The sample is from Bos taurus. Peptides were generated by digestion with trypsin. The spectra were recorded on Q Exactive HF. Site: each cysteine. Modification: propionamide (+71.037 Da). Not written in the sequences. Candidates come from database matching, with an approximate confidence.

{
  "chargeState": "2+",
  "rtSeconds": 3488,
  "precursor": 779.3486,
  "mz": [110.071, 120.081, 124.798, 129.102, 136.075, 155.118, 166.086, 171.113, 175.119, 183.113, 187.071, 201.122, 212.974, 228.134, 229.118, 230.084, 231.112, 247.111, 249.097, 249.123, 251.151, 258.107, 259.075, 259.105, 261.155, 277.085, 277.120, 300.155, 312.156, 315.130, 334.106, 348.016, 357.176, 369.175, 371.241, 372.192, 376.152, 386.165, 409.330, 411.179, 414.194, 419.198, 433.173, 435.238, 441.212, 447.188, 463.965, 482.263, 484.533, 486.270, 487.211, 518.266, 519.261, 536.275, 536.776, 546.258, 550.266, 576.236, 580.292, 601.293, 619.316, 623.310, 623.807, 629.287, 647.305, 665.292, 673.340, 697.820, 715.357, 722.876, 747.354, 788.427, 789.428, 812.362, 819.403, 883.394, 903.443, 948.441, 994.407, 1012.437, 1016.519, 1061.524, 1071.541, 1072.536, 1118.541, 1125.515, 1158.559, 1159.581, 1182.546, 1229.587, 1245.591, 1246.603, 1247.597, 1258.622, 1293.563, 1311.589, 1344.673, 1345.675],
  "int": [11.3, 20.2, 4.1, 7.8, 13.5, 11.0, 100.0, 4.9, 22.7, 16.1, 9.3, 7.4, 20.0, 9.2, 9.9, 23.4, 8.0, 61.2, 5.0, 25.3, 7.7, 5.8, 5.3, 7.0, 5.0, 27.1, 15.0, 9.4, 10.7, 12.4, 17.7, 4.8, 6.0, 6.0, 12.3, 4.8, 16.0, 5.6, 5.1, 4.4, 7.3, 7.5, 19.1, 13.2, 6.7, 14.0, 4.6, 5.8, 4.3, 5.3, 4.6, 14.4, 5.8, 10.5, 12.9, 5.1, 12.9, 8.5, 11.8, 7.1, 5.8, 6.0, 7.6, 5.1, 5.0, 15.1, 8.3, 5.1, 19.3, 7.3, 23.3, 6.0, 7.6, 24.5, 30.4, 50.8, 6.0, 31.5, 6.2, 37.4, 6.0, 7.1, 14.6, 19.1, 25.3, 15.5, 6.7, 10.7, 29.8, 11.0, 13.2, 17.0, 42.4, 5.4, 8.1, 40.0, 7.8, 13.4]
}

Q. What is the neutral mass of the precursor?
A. Neutral mass: 1556.683 Da; formula: (m/z − 1.00728) × 2.

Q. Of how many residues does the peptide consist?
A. 13 residues in total.

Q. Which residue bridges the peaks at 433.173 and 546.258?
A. Taking the difference yields 113.085, in agreement with leucine or isoleucine (L/I), residue mass 113.084.

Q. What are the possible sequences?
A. VM(ox)EGLEAFDDLM(ox)R
ID confidence: almost certain, 99%

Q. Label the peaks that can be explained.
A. {"b2": 247.111, "y7": 883.394, "y11-CH4SO": 1247.597, "y11": 1311.589, "y8": 1012.437, "y8-CH4SO": 948.441, "y7-CH4SO": 819.403, "y10": 1182.546, "y10-CH4SO": 1118.541, "y6": 812.362, "p-CH4SO++": 747.354, "y1": 175.119, "imm(F)": 120.081, "b4": 433.173, "int. M(ox)EG": 334.106, "b2-CH4SO": 183.113, "b3": 376.152, "y9": 1125.515, "y5": 665.292, "a5": 518.266, "int. M(ox)EGL": 447.188, "y3": 435.238, "y4": 550.266, "y3-CH4SO": 371.241, "b3-CH4SO": 312.156, "int. EGL": 300.155, "y11-H2O": 1293.563, "y9-CH4SO": 1061.524, "y5-CH4SO": 601.293, "b4-CH4SO": 369.175, "b5-CH4SO": 482.263, "y4-CH4SO": 486.270, "b5": 546.258}

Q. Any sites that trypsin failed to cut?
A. Count: 0.